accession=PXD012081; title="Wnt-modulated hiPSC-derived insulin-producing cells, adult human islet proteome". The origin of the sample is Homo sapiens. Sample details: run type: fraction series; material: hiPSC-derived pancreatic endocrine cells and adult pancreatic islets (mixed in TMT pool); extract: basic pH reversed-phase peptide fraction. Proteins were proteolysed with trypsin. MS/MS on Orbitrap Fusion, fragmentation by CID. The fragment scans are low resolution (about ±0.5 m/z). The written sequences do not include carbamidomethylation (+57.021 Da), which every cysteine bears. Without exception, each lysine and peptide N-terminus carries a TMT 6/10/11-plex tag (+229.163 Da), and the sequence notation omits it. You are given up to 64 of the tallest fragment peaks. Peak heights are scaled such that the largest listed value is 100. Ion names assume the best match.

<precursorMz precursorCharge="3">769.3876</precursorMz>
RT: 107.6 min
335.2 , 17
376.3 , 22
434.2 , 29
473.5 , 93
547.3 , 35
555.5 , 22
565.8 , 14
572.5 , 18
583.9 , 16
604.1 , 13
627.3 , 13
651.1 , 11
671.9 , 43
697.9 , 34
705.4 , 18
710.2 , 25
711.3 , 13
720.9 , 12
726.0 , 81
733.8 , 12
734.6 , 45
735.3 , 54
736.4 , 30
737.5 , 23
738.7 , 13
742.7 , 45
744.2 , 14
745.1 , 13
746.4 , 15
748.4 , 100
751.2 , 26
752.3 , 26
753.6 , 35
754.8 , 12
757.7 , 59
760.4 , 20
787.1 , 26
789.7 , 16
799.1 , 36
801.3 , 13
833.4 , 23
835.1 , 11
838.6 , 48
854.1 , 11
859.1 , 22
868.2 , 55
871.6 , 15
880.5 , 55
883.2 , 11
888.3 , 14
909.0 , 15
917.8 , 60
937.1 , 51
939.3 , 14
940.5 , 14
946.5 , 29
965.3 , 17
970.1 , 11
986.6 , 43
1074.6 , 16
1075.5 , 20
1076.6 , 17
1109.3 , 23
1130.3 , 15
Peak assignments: y_2 at 335.2, y_3 at 434.2, y_4 at 547.3, y_5 at 710.2, y_7 at 838.6, y_14++ at 801.3, b_4 at 705.4, b_5 at 833.4, b_6 at 946.5, b_9++ at 627.3, b_11++ at 735.3, b_13++ at 799.1, b_14++ at 880.5, b_15++ at 937.1, b_16++ at 986.6, b_11-H2O++ at 726.0, b_14-H2O++ at 871.6, y_5 isotope at 711.3
Match: M[+15.9949]NLTQLYGSNTAGYIVCR
Match probability: 99%
Other possibilities: n/a
PTMs: oxidation on M1; Theoretical neutral mass: 2305.1398 Da; Precursor error: +0.5 ppm; Explained intensity: 34%; Bonds covered: 9 of 17; Observed mass: 2305.141 Da; Order not fixed by the main ion series: M1-T4, Y7-S9, N10-T11, A12-G13, C17-R18